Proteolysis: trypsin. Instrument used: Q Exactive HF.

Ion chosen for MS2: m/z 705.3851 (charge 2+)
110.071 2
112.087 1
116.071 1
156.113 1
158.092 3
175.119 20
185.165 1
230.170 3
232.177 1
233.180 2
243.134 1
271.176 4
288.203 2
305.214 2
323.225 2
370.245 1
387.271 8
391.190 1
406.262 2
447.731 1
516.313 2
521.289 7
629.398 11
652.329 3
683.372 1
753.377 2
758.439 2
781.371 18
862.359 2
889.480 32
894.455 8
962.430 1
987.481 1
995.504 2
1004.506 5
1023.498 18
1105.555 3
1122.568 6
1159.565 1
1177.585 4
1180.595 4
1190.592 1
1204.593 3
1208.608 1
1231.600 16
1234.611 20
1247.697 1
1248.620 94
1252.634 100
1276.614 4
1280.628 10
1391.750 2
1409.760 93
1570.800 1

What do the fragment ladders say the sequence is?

The precursor at m/z 705.3851 with charge 2+ has a neutral mass of 1408.756 Da.

For the y series, read from the C-terminus and start from water plus a proton (19.018):
y1 175.119: +156.101 = R
y2 288.203: +113.084 = L/I
y3 387.271: +99.068 = V
y4 516.313: +129.042 = E
y5 629.398: +113.085 = L/I
y6 758.439: +129.041 = E
y7 889.480: +131.041 = M
y8 1004.506: +115.026 = D
Subtract the last y ion from the whole peptide (MH+): 405.26 = T with the terminal +304.21

b ladder as read from the N-terminus, with a proton (1.007) as the base:
b1 406.262: +405.255 = T with the terminal +304.21
b2 521.289: +115.027 = D
b3 652.329: +131.040 = M
b4 781.371: +129.042 = E
b5 894.455: +113.084 = L/I
b6 1023.498: +129.043 = E
b7 1122.568: +99.070 = V
From: last b ion; to: whole peptide (MH+ - H2O); difference: 269.18 = possibly L/I + R

Result: [+304.2071]-TDMELEVLR, 1408.756 Da (calculated). These steps cannot tell L from I.

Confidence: very high, 99%
Marked peaks: 175.119 y1 +R, 288.203 y2 +L, 387.271 y3 +V, 516.313 y4 +E, 629.398 y5 +L, 758.439 y6 +E, 889.480 y7 +M, 1004.506 y8 +D, 406.262 b1 +[+304.2071]-T, 521.289 b2 +D, 652.329 b3 +M, 781.371 b4 +E, 894.455 b5 +L, 1023.498 b6 +E, 1122.568 b7 +V, 158.092 y1-17, 271.176 y2-17, 370.245 y3-17, 987.481 y8-17, 753.377 a4, 995.504 a6, 1409.760 precursor, 112.087 imm(R-17), 305.214 tag ion